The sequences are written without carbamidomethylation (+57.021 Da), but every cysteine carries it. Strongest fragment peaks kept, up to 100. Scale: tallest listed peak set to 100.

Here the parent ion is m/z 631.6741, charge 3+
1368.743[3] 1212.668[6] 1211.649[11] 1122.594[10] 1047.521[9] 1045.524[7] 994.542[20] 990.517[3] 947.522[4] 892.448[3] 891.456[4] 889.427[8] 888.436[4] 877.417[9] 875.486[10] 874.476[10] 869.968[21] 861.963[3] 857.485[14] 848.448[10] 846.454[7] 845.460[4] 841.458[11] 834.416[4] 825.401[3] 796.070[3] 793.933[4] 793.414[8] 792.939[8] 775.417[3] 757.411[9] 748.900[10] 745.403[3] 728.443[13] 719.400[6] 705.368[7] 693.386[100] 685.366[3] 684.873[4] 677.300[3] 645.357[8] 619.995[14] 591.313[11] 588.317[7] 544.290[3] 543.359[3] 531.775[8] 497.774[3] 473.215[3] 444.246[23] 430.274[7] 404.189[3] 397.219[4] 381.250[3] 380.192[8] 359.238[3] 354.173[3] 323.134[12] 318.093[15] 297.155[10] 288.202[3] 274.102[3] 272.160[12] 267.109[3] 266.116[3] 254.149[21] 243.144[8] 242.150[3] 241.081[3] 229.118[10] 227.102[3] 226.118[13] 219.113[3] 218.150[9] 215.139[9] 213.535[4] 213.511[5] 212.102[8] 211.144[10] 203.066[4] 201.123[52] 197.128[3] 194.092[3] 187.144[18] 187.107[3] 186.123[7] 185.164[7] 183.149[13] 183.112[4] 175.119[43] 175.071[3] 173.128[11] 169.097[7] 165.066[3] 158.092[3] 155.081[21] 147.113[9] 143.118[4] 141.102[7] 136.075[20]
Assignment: GPGPAQPLLGVGFQR[+14.0157]GGDR (confidence 75%); or GPGPAQPLLGVGFQRGGD[+14.0157]R (confidence 10%)
Neutral mass: 1892.000 Da
Fragment ions (top candidate):
- y13^2, 693.386
- y1, 175.119
- y17^2, 869.968
- b2, 155.081
- internal GPA, 226.118
- y16^2, 841.458
- internal PAQ, 297.155
- y14-NH3^2, 748.900
- y14^2, 757.411
- b5, 380.192
- b3, 212.102
- y15^2, 792.939
- y8-NH3, 889.427
- y10^2, 531.775
- y11^2, 588.317
- y10-NH3, 1045.524
- y13-NH3^2, 684.873
- y8-H2O, 888.436
- b17-NH3^2, 793.933
- y4, 404.189
- y1-NH3, 158.092
- y13-NH3, 1368.743
- b3-H2O, 194.092
- internal GPAQ, 354.173
- internal PLLG, 381.250

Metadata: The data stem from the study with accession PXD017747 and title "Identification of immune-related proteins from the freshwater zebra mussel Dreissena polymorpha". Source species: Dreissena polymorpha. Peptides were produced with trypsin as the protease. The instrument was Q Exactive HF.